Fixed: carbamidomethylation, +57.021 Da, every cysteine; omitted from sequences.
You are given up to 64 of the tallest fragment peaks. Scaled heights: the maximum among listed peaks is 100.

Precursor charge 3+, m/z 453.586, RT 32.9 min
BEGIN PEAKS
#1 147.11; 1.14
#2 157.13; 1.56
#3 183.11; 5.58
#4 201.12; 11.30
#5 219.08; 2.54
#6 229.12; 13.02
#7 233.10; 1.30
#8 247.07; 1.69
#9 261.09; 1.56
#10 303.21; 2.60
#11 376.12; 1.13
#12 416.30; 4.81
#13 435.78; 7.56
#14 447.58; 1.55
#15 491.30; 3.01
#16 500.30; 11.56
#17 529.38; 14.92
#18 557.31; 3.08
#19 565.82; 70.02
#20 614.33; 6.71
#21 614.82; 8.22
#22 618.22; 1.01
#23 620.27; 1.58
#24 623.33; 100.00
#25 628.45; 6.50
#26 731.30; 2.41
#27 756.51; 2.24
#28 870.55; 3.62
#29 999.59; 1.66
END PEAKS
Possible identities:
#1 LDMENQVLLRK - 99%
Mods: none; Elemental formula: C58H103N17O18S; Calculated monoisotopic mass: 1357.7388 Da; Explained intensity: 97%; Precursor neutral mass: 1357.736 Da
Peaks accounted for: 147.11 y1, 303.21 y2, 416.30 y3, 529.38 y4, 628.45 y5, 756.51 y6, 870.55 y7, 435.78 y7^2, 999.59 y8, 500.30 y8^2, 565.82 y9^2, 623.33 y10^2, 229.12 b2, 731.30 b6, 491.30 y8-H2O^2, 557.31 y9-NH3^2, 614.33 y10-H2O^2, 614.82 y10-NH3^2, 201.12 a2, 447.58 p-H2O^3, 219.08 int(DM-CO), 233.10 int(ME-CO), 247.07 int(DM), 261.09 int(ME), 376.12 int(DME)

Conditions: Conditions of this sample: run type: standard. Ion dissociation was performed by HCD. Source: synthetic peptides.